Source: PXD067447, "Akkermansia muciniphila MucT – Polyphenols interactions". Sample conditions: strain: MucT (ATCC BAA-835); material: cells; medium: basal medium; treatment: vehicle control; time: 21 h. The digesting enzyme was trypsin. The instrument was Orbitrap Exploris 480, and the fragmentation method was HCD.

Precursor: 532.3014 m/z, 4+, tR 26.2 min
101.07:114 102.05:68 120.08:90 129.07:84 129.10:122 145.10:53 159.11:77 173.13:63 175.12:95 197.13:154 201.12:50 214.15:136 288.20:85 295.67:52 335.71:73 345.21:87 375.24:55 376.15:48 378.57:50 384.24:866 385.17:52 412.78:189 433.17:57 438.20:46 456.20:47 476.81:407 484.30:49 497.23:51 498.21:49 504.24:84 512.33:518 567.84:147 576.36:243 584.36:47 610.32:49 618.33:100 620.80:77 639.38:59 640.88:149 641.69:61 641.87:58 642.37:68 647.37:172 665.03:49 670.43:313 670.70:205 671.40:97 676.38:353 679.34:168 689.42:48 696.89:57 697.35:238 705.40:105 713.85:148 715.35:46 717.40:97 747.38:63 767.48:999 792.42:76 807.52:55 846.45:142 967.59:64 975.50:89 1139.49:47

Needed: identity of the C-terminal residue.
Arginine, symbol R.

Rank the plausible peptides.
* VSQRFVEEQAGAPILLGRR 0.99

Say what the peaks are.
101.07 Q immonium; 102.05 E immonium; 120.08 F immonium; 159.11 a2; 175.12 y1; 412.78 y7++; 476.81 y9++; 484.30 y4-NH3; 512.33 y10++; 567.84 y11-NH3++; 576.36 y11++; 618.33 b5; 640.88 y12++; 647.37 y17+++; 676.38 y18+++; 696.89 y13-NH3++; 705.40 y13++; 717.40 b6; 807.52 y7-NH3; 846.45 b7; 975.50 b8